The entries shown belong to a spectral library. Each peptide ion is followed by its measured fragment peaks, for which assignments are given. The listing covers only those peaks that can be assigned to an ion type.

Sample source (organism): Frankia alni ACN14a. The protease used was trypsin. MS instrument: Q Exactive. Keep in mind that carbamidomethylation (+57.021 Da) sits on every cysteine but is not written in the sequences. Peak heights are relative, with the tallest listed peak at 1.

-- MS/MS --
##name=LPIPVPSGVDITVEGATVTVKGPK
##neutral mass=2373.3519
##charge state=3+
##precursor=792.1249
#mz	intensity	annotation
169.133	0.289	internal PV-28
173.129	0.172	internal TV-28
183.149	0.588	a2
197.128	0.266	internal PV
201.124	0.256	internal TV
211.144	1.000	b2
301.187	0.245	y3
315.203	0.220	y6^2
324.228	0.247	b3
429.283	0.231	y4
456.208	0.386	internal PSGVD
520.349	0.235	b5
569.297	0.202	internal PSGVDI
629.399	0.322	y6
728.469	0.210	y7
829.518	0.339	y8
928.013	0.801	y19^2
957.574	0.780	y10
975.553	0.467	b10
1026.077	0.205	y21^2
1026.577	0.331	y21^2+i
1068.614	0.167	y11-18
1086.617	0.690	y11
1171.673	0.243	b12-18
1185.689	0.276	y12
1286.733	0.305	y13
Assignment confidence: very strong

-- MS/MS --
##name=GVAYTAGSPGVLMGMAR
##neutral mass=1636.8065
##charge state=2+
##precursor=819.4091
#mz	intensity	annotation
129.102	0.468	a2
136.076	0.439	imm. Y
157.097	0.206	b2
171.113	0.103	internal VA
173.092	0.091	internal TA
175.119	0.591	y1
185.092	0.109	internal SP
185.165	0.180	internal VL-28
207.113	0.266	internal AY-28
213.160	0.133	internal VL
228.134	0.460	b3
235.108	0.170	internal AY
318.145	0.097	internal AYT-18
336.154	0.080	internal AYT
678.340	0.122	y6
931.486	1.000	y9
1018.523	0.212	y10
1075.539	0.676	y11
1146.580	0.514	y12
1247.625	0.465	y13
Assignment confidence: very strong

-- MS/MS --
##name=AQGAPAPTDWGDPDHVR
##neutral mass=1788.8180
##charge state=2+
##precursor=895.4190
#mz	intensity	annotation
141.102	0.081	internal AP-28
169.097	0.073	internal AP
175.120	0.115	y1
183.077	0.072	b2-17
199.108	0.019	internal PT
200.103	0.249	b2
226.119	0.101	internal GAP
239.113	0.022	b3-18
240.098	0.059	b3-17
240.133	0.027	internal APA
257.124	0.643	b3
274.188	0.029	y2
297.156	0.036	internal GAPA
300.168	0.168	a4
311.134	0.075	b4-17
314.134	0.111	internal PTD
328.162	0.195	b4
354.177	0.034	internal QGAP
367.196	0.019	internal PAPT
408.187	0.054	b5-17
411.246	0.288	y3
425.212	0.023	b5
468.259	0.026	a6
482.224	0.100	y8-18^2
496.252	0.090	b6
599.267	0.020	y10^2
605.313	0.029	y5-18
606.296	0.024	y5-17
623.326	1.000	y5
647.795	0.517	y11^2
672.261	0.148	internal PTDWGD
683.310	0.018	y12^2
683.812	0.025	y12^2+i
731.838	0.277	y13^2
738.347	0.031	y6
767.352	0.026	y14^2
795.374	0.135	y7
795.863	0.024	y15^2
981.455	0.272	y8
1096.490	0.107	y9
1197.524	0.029	y10
1294.581	0.581	y11
1365.613	0.095	y12
1462.673	0.626	y13
1590.725	0.083	y15
Assignment confidence: very strong

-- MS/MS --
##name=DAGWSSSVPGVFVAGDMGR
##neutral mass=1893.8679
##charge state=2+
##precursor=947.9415
#mz	intensity	annotation
159.077	0.029	a2
159.092	0.287	imm. W
169.097	0.025	internal SV-18
175.119	0.069	y1
187.071	0.049	b2
187.106	0.028	internal SV
228.135	0.049	internal VAG
244.090	0.029	b3
244.109	0.039	internal GW
363.181	0.159	y3
402.177	0.080	a4
430.171	0.058	b4
499.188	0.027	b5-18
517.204	0.055	b5
535.225	0.031	y5
606.268	0.072	y6
673.255	0.028	b7-18
705.335	0.046	y7
772.327	0.029	b8-18
852.403	0.107	y8
1008.500	0.040	y10
1087.536	0.031	y11-18
1105.547	1.000	y11
1204.615	0.063	y12
1291.650	0.066	y13
1378.686	0.071	y14
1465.713	0.120	y15
Assignment confidence: very strong

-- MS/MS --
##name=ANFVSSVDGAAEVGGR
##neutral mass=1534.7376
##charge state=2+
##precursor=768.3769
#mz	intensity	annotation
120.081	0.238	imm. F
158.092	0.041	a2
169.061	0.083	b2-17
169.098	0.030	internal VS-18
175.119	0.121	y1
186.087	0.786	b2
187.108	0.043	internal VS
219.149	0.124	internal FV-28
232.141	0.057	y2
234.125	0.028	internal NF-28
247.144	0.050	internal FV
262.119	0.039	internal NF
289.163	0.108	y3
305.159	0.049	a3
315.143	0.017	b3-18
333.156	0.673	b3
361.187	0.033	internal NFV
388.232	0.127	y4
404.231	0.047	a4
415.196	0.034	b4-17
432.224	0.075	b4
501.242	0.060	b5-18
502.235	0.031	b5-17
517.269	0.046	y5
588.312	0.134	y6
659.345	0.058	y7
688.335	0.016	b7-17
716.369	0.544	y8
831.396	0.541	y9
930.463	0.185	y10
1017.495	0.318	y11
1086.513	0.071	y12-18
1104.529	1.000	y12
1185.587	0.016	y13-18
1203.598	0.251	y13
1350.676	0.042	y14
Assignment confidence: very strong

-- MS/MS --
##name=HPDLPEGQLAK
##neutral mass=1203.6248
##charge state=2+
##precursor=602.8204
#mz	intensity	annotation
84.045	0.098	imm. E-18
84.081	0.220	imm. K-17
86.097	0.375	imm. L/I
101.071	0.085	imm. Q
102.056	0.142	imm. E
110.072	1.000	imm. H
129.103	0.344	y1-18
130.087	0.160	y1-17
147.113	0.316	y1
157.134	0.133	internal LA-28
185.092	0.092	internal PD-28
185.128	0.084	internal LA
199.108	0.362	internal PE-28
213.087	0.308	internal PD
218.150	0.217	y2
227.103	0.192	internal PE
235.119	0.490	b2
326.172	0.113	internal PDL
331.233	0.093	y3
332.136	0.205	b3-18
412.180	0.086	internal PEGQ
463.231	0.079	b4
516.314	0.091	y5
534.293	0.121	y10^2
593.818	0.721	parent-18^2
742.411	0.494	y7
855.494	0.161	y8
856.394	0.097	b8-18
874.397	0.171	b8
970.526	0.142	y9
1067.574	0.270	y10
Assignment confidence: very strong